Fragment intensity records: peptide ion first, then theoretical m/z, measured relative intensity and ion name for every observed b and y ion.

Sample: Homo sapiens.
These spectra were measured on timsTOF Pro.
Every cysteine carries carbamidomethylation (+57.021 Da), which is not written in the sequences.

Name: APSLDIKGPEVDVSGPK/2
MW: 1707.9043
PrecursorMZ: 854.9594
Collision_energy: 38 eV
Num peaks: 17
256.129 79 b(3)
369.213 28 b(4)
388.219 36 y(4)
484.240 58 b(5)
487.287 35 y(5)
597.324 48 b(6)
602.314 50 y(6)
701.383 100 y(7)
725.419 66 b(7)
782.441 83 b(8)
830.425 87 y(8)
927.478 94 y(9)
984.500 27 y(10)
1008.536 27 b(10)
1112.595 50 y(11)
1225.679 12 y(12)
1321.700 12 b(13)

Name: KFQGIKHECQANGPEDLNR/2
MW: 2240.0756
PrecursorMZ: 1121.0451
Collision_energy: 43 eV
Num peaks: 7
402.246 21 y(3)
404.229 66 b(3)
574.335 16 b(5)
702.430 63 b(6)
800.390 53 y(7)
968.531 68 b(8)
1113.528 100 y(10)

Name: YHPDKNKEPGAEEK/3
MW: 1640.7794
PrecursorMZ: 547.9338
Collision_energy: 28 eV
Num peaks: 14
301.130 55 b(2)
476.235 37 y(4)
506.746 47 b(8)(2+)
533.257 35 y(5)
565.296 88 y(10)(2+)
622.810 22 y(11)(2+)
630.309 87 y(6)
641.304 50 b(5)
671.336 100 y(12)(2+)
683.823 46 b(12)(2+)
759.352 22 y(7)
883.442 43 b(7)
887.447 43 y(8)
1001.490 21 y(9)

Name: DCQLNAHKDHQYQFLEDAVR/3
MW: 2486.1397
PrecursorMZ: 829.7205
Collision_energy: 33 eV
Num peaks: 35
276.065 9 b(2)
345.224 56 y(3)
404.123 100 b(3)
460.251 53 y(4)
517.208 38 b(4)
570.788 10 y(9)(2+)
589.294 31 y(5)
610.267 33 b(10)(2+)
631.250 33 b(5)
634.817 21 y(10)(2+)
674.297 96 b(11)(2+)
702.288 80 b(6)
702.378 49 y(6)
703.347 8 y(11)(2+)
755.828 52 b(12)(2+)
760.860 54 y(12)(2+)
819.858 38 b(13)(2+)
824.908 46 y(13)(2+)
839.346 24 b(7)
849.446 29 y(7)
893.392 67 b(14)(2+)
893.437 9 y(14)(2+)
928.956 83 y(15)(2+)
949.934 38 b(15)(2+)
967.441 23 b(8)
977.505 48 y(8)
985.977 67 y(16)(2+)
1014.455 18 b(16)(2+)
1042.519 17 y(17)(2+)
1071.969 8 b(17)(2+)
1082.468 9 b(9)
1106.548 92 y(18)(2+)
1140.568 22 y(9)
1157.021 22 b(19)(2+)
1219.527 22 b(10)

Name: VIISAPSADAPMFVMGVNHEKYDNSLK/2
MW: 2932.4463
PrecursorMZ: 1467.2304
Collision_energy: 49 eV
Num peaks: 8
260.197 100 y(2)
326.244 75 b(3)
413.276 40 b(4)
461.272 19 y(4)
484.313 87 b(5)
739.362 19 y(6)
854.462 81 b(9)
867.457 73 y(7)

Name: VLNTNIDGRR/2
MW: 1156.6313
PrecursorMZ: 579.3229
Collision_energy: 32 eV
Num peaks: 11
213.160 62 b(2)
327.203 100 b(3)
388.242 51 y(3)
428.250 54 b(4)
503.268 32 y(4)
542.293 28 b(5)
655.377 62 b(6)
730.395 31 y(6)
770.404 26 b(7)
945.486 39 y(8)
983.527 51 b(9)

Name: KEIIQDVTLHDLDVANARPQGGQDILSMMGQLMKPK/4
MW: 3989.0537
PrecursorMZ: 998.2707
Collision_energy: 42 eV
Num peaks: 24
244.166 100 y(2)
371.229 18 b(3)
372.261 51 y(3)
401.236 80 y(7)(2+)
466.756 34 y(8)(2+)
503.301 72 y(4)
532.277 82 y(9)(2+)
589.332 59 b(10)(2+)
612.372 73 b(5)
632.335 65 y(11)(2+)
646.846 73 b(11)(2+)
688.877 48 y(12)(2+)
727.398 37 b(6)
760.901 32 b(13)(2+)
801.465 77 y(7)
826.467 76 b(7)
931.470 55 y(17)(2+)
932.506 48 y(8)
1063.546 14 y(9)
1093.566 15 y(20)(2+)
1150.578 34 y(10)
1150.587 83 y(21)(2+)
1407.209 35 y(26)(2+)
1532.281 39 y(28)(2+)

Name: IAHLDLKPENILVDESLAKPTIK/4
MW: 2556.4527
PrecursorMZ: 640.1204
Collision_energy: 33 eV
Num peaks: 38
260.197 40 y(2)
322.187 69 b(3)
361.245 34 y(3)
385.760 63 y(7)(2+)
429.276 44 y(8)(2+)
435.271 55 b(4)
458.297 47 y(4)
493.798 58 y(9)(2+)
509.290 57 b(9)(2+)
550.298 77 b(5)
551.311 23 y(10)(2+)
566.311 47 b(10)(2+)
586.392 40 y(5)
600.845 26 y(11)(2+)
622.854 72 b(11)(2+)
657.387 47 y(12)(2+)
657.429 100 y(6)
663.382 23 b(6)
679.396 41 b(12)(2+)
713.929 8 y(13)(2+)
728.930 43 b(13)(2+)
770.513 23 y(7)
770.951 31 y(14)(2+)
786.443 31 b(14)(2+)
791.477 21 b(7)
850.965 25 b(15)(2+)
857.545 29 y(8)
883.999 28 y(16)(2+)
894.481 34 b(16)(2+)
948.046 42 y(17)(2+)
986.588 8 y(9)
1050.589 7 b(19)(2+)
1062.102 16 y(19)(2+)
1101.615 18 y(10)
1149.639 8 b(21)(2+)
1200.683 16 y(11)
1244.700 8 b(11)
1313.767 8 y(12)

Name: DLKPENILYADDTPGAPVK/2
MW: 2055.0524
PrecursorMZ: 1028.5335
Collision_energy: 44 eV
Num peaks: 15
343.234 100 y(3)
357.213 35 b(3)
414.271 53 y(4)
568.345 40 y(6)
583.309 40 b(5)
669.393 37 y(7)
697.352 31 b(6)
784.420 59 y(8)
810.436 15 b(7)
899.447 31 y(9)
923.520 38 b(8)
970.484 87 y(10)
1086.583 53 b(9)
1133.547 40 y(11)
1699.854 38 y(16)

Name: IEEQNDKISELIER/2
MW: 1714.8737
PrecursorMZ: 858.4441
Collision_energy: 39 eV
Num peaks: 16
243.134 100 b(2)
304.162 50 y(2)
372.177 24 b(3)
417.246 30 y(3)
500.235 22 b(4)
530.330 72 y(4)
614.278 67 b(5)
659.372 36 y(5)
729.305 27 b(6)
746.404 29 y(6)
857.400 82 b(7)
859.488 47 y(7)
970.484 37 b(8)
987.583 45 y(8)
1102.610 36 y(9)
1473.754 13 y(12)

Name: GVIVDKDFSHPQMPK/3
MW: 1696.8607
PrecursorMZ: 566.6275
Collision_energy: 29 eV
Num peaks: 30
244.166 14 y(2)
270.181 19 b(3)
369.192 8 y(6)(2+)
369.250 7 b(4)
375.206 23 y(3)
412.708 18 y(7)(2+)
484.277 7 b(5)
486.242 29 y(8)(2+)
503.265 15 y(4)
543.755 11 y(9)(2+)
549.783 6 b(10)(2+)
598.309 13 b(11)(2+)
600.317 100 y(5)
607.803 10 y(10)(2+)
612.372 15 b(6)
662.338 16 b(12)(2+)
665.316 41 y(11)(2+)
714.851 65 y(12)(2+)
727.398 7 b(7)
727.858 23 b(13)(2+)
737.376 9 y(6)
771.393 21 y(13)(2+)
820.927 16 y(14)(2+)
824.408 15 y(7)
874.467 13 b(8)
961.499 3 b(9)
971.477 21 y(8)
1086.504 19 y(9)
1098.558 9 b(10)
1329.626 11 y(11)

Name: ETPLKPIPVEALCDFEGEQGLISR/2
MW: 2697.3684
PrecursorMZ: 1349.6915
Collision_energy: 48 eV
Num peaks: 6
441.234 24 b(4)
545.341 100 y(5)
569.329 43 b(5)
673.399 20 y(6)
779.466 20 b(7)
859.463 55 y(8)